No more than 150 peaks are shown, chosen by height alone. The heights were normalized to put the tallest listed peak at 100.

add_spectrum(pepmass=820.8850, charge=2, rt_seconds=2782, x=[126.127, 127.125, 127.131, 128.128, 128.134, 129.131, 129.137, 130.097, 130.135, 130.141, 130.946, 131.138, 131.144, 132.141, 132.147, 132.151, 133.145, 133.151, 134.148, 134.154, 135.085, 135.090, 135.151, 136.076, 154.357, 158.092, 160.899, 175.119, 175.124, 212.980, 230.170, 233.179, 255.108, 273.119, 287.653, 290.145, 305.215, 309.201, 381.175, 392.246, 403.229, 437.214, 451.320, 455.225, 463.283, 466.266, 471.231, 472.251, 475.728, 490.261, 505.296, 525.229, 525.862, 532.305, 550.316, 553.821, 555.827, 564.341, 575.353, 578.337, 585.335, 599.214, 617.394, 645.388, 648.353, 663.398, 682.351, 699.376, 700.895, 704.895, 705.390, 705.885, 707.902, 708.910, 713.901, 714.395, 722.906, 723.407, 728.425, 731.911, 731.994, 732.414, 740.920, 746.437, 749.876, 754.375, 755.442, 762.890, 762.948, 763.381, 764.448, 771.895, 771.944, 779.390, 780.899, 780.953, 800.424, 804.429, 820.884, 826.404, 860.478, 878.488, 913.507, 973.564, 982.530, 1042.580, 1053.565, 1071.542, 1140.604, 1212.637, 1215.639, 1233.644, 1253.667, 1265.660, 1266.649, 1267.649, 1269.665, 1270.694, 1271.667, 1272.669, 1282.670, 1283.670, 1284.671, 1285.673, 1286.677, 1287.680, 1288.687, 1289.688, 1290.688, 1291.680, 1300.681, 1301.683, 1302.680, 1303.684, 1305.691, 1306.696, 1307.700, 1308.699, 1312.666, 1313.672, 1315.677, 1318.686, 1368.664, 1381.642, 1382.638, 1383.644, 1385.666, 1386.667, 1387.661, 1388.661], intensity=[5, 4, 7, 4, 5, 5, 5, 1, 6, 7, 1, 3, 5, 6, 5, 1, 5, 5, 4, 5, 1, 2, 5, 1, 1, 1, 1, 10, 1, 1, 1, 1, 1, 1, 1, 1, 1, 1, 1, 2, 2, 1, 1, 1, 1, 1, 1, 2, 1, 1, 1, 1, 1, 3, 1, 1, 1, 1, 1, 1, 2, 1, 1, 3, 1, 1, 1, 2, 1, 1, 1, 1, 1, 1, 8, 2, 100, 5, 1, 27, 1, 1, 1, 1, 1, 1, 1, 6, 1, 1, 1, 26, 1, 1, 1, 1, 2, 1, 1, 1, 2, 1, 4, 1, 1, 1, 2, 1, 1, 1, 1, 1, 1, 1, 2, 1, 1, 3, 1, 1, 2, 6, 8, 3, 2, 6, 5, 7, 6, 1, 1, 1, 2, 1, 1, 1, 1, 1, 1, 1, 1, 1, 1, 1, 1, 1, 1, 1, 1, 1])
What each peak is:
y1+ +R: 175.119
y2+ +D: 290.145
y3+ +L: 403.229
b1+ +[TMTpro]-S: 392.246
b2+ +A: 463.283
b7+: 1071.542
y1-NH3+: 158.092
y2-NH3+: 273.119
y4-H3PO4+: 472.251
y5-H3PO4+: 585.335
y6-H3PO4+: 699.376
y7-H3PO4+: 800.424
y8-H3PO4+: 913.507
b3-H3PO4+: 532.305
b4-H3PO4+: 645.388
b5-H3PO4+: 746.437
b5-H2O+: 826.404
b6-H3PO4+: 860.478
b7-H3PO4+: 973.564
b10-H3PO4+: 1368.664
prec-H3PO4++: 771.895
prec++: 820.884
cleaved tag: 305.215
reporter ion: 126.127
reporter ion: 127.125
reporter ion: 127.131
reporter ion: 128.128
reporter ion: 128.134
reporter ion: 129.131
reporter ion: 129.137
reporter ion: 130.135
reporter ion: 130.141
reporter ion: 131.138
reporter ion: 131.144
reporter ion: 132.141
reporter ion: 132.147
reporter ion: 132.151
reporter ion: 133.145
reporter ion: 133.151
reporter ion: 134.148
reporter ion: 134.154
reporter ion: 135.151
Possible peptides: {"[TMTpro]-SAS[Phospho]ITNLS[Phospho]LDR": "near certain"}
PTMs: a TMTpro tag on the N-terminus, phosphorylation on S3 and phosphorylation on S8
Explained intensity: 38%
Residues the ladder does not order: S3-L7

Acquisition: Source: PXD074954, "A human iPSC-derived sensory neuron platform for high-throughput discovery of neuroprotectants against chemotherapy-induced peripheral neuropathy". The sample was taken from Homo sapiens. The study builds a human iPSC-derived sensory neuron model of paclitaxel-induced axon degeneration and screens kinase inhibitors for neuroprotection, identifying STE20 kinases (MAP4K4, MINK1, TNIK) as targets. This dataset holds the 24 high-pH reversed-phase fractions of one TMTpro 18plex phosphoproteome multiplex, in which the compared conditions are mixed within each run. Experimental condition: run type: fraction series; extract: Fe-NTA phosphopeptide enrichment; fraction: 7. The sample was digested using trypsin. The fragmentation method was HCD, and the measurements were made on Orbitrap Ascend.